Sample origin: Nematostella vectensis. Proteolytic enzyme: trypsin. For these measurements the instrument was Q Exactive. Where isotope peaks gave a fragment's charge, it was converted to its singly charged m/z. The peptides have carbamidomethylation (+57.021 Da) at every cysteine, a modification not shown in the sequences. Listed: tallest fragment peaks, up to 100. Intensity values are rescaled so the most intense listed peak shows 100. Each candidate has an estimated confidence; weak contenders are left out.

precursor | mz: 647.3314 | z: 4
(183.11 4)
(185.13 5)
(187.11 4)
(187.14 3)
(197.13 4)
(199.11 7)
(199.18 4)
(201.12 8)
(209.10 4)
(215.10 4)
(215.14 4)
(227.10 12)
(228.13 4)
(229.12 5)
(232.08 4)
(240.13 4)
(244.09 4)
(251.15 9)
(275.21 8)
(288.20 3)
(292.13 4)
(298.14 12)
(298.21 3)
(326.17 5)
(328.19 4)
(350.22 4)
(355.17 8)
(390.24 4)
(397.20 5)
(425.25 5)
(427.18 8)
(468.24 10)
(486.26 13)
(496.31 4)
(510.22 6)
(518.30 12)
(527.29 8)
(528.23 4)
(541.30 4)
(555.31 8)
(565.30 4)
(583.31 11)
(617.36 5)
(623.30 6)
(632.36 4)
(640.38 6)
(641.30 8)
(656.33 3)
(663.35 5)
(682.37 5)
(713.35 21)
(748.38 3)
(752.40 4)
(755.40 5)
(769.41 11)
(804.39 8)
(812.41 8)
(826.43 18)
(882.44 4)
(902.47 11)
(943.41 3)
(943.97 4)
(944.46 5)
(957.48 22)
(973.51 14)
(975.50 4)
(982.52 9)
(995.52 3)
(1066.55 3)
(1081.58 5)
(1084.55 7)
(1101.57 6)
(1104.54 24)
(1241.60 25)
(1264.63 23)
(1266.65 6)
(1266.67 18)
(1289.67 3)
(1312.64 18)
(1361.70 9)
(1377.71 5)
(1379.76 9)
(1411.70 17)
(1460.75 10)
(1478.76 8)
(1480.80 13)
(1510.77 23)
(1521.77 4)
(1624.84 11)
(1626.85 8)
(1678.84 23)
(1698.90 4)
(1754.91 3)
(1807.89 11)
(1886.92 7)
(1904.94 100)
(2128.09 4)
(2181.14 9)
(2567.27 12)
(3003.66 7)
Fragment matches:
187.11: y3-NH3 2+
201.12: a2
229.12: b2
275.21: y2
298.14: PEA internal
326.17: VPE internal
328.19: b3
390.24: y3
427.18: PEAE internal
468.24: b5-H2O
486.26: b5
527.29: y4
528.23: PEAET internal
555.31: a6
565.30: b6-H2O
583.31: b6
623.30: PVPEAE internal
640.38: y5
682.37: b7
755.40: y6
902.47: y7
943.97: y16-H2O 2+
944.46: y16-NH3 2+
973.51: y8
1084.55: y9-NH3
1101.57: y9
1264.63: y10
1377.71: y11
1460.75: y12-H2O
1478.76: y12
1678.84: y14
1807.89: y15
1886.92: y16-H2O
1904.94: y16
Putative IDs:
1. LDVASPVPEAETIYQAFDIHDKK: high
Modifications: none; Theoretical neutral mass: 2585.3013 Da; Bond coverage: 18 of 22; Source protein: Transmembrane protein 214 (NEMVEDRAFT_v1g244785, A7SEU8); Location: 35-57; Organism: Nematostella vectensis; Measured neutral mass: 2585.296 Da; Order not shown by the fragments: L1-D2, A4-S5, A10-E11